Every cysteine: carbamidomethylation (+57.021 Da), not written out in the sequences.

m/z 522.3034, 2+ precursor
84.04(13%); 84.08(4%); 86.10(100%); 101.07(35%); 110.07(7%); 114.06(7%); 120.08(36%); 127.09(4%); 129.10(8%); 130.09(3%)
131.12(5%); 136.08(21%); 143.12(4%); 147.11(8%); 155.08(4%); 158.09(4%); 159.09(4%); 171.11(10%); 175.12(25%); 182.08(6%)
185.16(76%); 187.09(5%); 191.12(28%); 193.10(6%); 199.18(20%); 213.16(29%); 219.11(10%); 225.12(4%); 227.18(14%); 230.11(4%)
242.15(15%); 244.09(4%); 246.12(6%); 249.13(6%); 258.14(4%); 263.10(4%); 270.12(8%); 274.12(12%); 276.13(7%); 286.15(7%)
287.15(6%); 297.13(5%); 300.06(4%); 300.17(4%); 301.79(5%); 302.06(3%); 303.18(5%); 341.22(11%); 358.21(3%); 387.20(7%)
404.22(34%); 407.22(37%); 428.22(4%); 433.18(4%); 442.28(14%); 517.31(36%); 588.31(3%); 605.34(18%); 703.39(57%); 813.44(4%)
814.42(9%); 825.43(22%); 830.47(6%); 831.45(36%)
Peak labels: 84.04: immonium Q-17 | 86.10: immonium L/I | 101.07: immonium Q | 158.09: y1-17 | 159.09: immonium W | 175.12: y1 | 185.16: a2 | 213.16: b2 | 230.11: int(TQ) | 242.15: int(LQ) | 286.15: y2-17 | 300.17: int(WI) | 303.18: y2 | 341.22: b3 | 387.20: y3-17 | 404.22: y3 | 407.22: y6-18(2+) | 428.22: int(LQW) | 517.31: y4 | 703.39: y5 | 814.42: y6-17 | 831.45: y6
Rank 1: VLQWITQR, 0.99
Chemical formula: C48H78N14O12; Precursor error: -0.1 ppm; Matched intensity: 60%; Bond coverage: 6 of 7; Peptide ends: one end was not made by the enzyme; Residues the ladder does not order: V1-L2

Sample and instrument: Species listed for the study: Bos taurus and Mus musculus. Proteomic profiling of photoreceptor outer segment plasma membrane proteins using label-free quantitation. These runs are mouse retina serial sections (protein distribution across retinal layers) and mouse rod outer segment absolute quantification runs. Proteins digested with trypsin/LysC on paramagnetic beads; retinal sections dissolved in SDS/Tris; C18 trap and HSS T3 column, 90 min gradient; Q Exactive HF DDA, positive mode. The sample: material: retina serial section; section number: 2. The protease here was trypsin. The instrument was Q Exactive HF, and the fragmentation method was HCD.